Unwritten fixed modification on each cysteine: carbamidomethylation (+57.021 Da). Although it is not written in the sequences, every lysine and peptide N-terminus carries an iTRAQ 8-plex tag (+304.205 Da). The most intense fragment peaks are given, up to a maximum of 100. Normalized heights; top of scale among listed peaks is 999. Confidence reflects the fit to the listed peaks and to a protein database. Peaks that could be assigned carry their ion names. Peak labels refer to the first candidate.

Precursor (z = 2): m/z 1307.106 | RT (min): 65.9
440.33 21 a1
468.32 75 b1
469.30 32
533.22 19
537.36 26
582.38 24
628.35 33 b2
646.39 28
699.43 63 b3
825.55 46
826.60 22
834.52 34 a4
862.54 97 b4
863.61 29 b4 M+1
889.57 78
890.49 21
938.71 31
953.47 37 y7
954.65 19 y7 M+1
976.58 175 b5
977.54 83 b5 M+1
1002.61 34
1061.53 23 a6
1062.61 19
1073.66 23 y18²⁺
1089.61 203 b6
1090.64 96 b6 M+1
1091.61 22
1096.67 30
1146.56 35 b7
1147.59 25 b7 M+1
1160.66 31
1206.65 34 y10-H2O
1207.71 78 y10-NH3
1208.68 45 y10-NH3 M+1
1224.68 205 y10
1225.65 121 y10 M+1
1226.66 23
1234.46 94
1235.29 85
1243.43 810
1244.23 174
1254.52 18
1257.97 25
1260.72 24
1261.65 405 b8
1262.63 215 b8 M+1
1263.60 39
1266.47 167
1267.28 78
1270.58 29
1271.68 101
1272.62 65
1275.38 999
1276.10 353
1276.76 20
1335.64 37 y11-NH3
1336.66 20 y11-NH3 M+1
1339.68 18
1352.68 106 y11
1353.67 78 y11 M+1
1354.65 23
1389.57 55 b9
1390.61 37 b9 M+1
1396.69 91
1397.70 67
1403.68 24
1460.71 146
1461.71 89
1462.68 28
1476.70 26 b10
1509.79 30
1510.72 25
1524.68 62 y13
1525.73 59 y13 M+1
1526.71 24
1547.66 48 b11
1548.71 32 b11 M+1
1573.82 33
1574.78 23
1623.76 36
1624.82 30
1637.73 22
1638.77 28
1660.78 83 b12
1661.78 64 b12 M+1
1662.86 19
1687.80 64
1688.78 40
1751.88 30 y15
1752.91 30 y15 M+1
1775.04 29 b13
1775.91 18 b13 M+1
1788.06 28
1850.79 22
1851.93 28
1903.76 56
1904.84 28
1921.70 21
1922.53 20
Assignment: YCAYNIGDQSAINELM[+15.9949]QM[+15.9949]R 99%
Calculated monoisotopic mass: 2612.1976 Da
Intensity explained: 39%
Bonds covered: 13 of 18
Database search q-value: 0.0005
Protein: Signal recognition particle subunit SRP68 (Srp68, A0A8I6G2B2)
Residues: 313-331
Stretches of unproven order: E14-R19

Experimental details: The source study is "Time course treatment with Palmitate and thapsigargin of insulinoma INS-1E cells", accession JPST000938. Taxonomy: Rattus rattus. Sample details: material: INS-1E insulinoma cells; strain: INS-1E. The peptides result from digestion with trypsin. Spectra were recorded on LTQ Orbitrap Velos using CID fragmentation. Fragment tolerance: 0.5 m/z.